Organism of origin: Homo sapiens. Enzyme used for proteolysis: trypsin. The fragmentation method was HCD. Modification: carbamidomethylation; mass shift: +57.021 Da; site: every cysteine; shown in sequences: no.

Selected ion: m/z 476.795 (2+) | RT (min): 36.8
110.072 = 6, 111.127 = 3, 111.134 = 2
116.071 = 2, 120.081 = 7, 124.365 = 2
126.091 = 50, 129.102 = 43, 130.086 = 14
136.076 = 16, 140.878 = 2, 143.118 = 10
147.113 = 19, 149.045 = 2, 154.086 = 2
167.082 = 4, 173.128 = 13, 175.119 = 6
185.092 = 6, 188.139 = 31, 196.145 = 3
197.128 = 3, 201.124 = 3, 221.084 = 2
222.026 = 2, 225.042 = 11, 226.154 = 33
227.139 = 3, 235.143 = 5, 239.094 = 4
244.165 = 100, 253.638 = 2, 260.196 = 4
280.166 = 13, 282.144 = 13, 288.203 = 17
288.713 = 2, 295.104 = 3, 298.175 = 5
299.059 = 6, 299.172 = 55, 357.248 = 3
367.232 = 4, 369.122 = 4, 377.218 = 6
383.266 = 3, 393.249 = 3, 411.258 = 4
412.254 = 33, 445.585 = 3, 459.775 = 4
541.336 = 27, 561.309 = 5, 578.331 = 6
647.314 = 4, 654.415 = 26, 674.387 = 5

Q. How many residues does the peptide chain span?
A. 8 amino acid residues.

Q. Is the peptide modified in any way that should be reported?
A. Yes. To report: acetylation on the N-terminus.

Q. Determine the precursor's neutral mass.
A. 951.575 Da, the result of (m/z minus 1.00728) times 2.

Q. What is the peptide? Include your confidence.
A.
  [+42.0106]-KQLPSIPK [95%]

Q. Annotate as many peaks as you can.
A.
m/z 147.113: y1
m/z 244.165: y2
m/z 357.248: y3
m/z 541.336: y5
m/z 654.415: y6
m/z 299.172: b2
m/z 412.254: b3
m/z 129.102: y1-H2O
m/z 130.086: y1-NH3
m/z 226.154: y2-H2O
m/z 227.139: y2-NH3
m/z 282.144: b2-NH3
m/z 578.331: b5-H2O
m/z 143.118: a1
m/z 167.082: int(PS-H2O)
m/z 173.128: int(SI-CO)
m/z 185.092: int(PS)
m/z 201.124: int(SI)
m/z 280.166: int(LPS-H2O)
m/z 298.175: int(LPS)
m/z 411.258: int(LPSI)

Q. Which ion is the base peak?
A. m/z 244.165 corresponds to y2, i.e. the last 2 residues (PK), charge 1+.